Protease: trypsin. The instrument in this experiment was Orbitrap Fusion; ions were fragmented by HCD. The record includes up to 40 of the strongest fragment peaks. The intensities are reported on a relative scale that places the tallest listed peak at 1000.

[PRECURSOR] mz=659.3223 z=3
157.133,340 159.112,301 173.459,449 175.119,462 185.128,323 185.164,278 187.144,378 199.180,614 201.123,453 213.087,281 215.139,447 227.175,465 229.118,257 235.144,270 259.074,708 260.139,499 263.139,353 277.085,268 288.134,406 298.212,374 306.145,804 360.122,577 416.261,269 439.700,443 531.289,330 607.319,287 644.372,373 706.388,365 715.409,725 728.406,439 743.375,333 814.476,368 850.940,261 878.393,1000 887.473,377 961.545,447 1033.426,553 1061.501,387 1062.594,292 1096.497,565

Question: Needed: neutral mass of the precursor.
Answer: In daltons, 1974.945, from (m/z − 1.00728) × 3.

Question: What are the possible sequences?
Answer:
1. EM[Oxidation]TLNDGHTFVALDQIR [99%]

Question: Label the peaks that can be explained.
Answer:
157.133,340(unknown) 159.112,301(unknown) 173.459,449(unknown) 175.119,462(y1) 185.128,323(unknown) 185.164,278(unknown) 187.144,378(unknown) 199.180,614(unknown) 201.123,453(unknown) 213.087,281(b2-CH4SO) 215.139,447(unknown) 227.175,465(unknown) 229.118,257(unknown) 235.144,270(unknown) 259.074,708(b2-H2O) 260.139,499(unknown) 263.139,353(unknown) 277.085,268(b2) 288.134,406(unknown) 298.212,374(unknown) 306.145,804(unknown) 360.122,577(b3-H2O) 416.261,269(y3) 439.700,443(unknown) 531.289,330(y4) 607.319,287(unknown) 644.372,373(y5) 706.388,365(unknown) 715.409,725(y6) 728.406,439(unknown) 743.375,333(y13 2+) 814.476,368(y7) 850.940,261(unknown) 878.393,1000(unknown) 887.473,377(unknown) 961.545,447(y8) 1033.426,553(unknown) 1061.501,387(unknown) 1062.594,292(y9) 1096.497,565(unknown)